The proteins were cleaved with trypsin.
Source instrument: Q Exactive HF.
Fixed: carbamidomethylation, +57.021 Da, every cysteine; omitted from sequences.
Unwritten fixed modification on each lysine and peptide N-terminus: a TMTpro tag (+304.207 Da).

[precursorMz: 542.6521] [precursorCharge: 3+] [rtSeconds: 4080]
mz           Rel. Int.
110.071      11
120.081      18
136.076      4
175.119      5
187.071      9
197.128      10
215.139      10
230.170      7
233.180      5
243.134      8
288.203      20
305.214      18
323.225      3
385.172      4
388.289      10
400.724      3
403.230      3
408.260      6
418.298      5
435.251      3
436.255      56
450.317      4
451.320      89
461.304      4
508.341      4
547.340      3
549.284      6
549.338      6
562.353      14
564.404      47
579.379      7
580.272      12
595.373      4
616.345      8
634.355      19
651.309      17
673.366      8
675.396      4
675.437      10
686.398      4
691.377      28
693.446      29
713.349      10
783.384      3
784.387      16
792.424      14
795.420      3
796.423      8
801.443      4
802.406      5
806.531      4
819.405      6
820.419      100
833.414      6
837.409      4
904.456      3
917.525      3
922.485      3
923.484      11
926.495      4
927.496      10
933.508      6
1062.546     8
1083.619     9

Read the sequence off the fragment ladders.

From precursor m/z 542.6521 and charge 3+, the neutral mass comes to 1624.934 Da.

y series, C-terminal end first, starting from the mass of water plus a proton (19.018):
y1 451.320: +432.302 = K(+304.21)
y2 564.404: +113.084 = L/I
y3 693.446: +129.042 = E
y4 806.531: +113.085 = L/I
Difference between MH+ and the last y ion: 819.41 = an open gap

Start at 1.007 (a proton) and follow the b series from the N-terminus:
b1 436.255: +435.248 = M with the terminal +304.21
b3 634.355: +198.100 = possibly P + T
b4 691.377: +57.022 = G
b5 820.419: +129.042 = E
b6 933.508: +113.089 = L/I
b7 1062.546: +129.038 = E
Gap between the last b ion and the whole peptide (MH+, less water): 545.39 = possibly K(+304.21) + L/I

So far the sequence reads M<gap 198.100>GELELK, with masses in place of the unread parts. Read L as L or I.

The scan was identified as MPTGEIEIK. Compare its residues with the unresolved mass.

- PT: calculated 198.100, observed 198.100
Its calculated mass is 1624.936 Da, and the precursor gives 1624.934.

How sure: 0.99
Peak annotations:
- 187.071: int(GE)
- 215.139: int(EI-CO)
- 243.134: int(EI)
- 305.214: intact tag
- 385.172: int(PTGE)
- 408.260: a1
- 436.255: b1
- 451.320: y1
- 564.404: y2
- 616.345: b3-H2O
- 634.355: b3
- 673.366: b4-H2O
- 675.437: y3-H2O
- 691.377: b4
- 693.446: y3
- 792.424: a5
- 802.406: b5-H2O
- 806.531: y4
- 820.419: b5
- 933.508: b6
- 1062.546: b7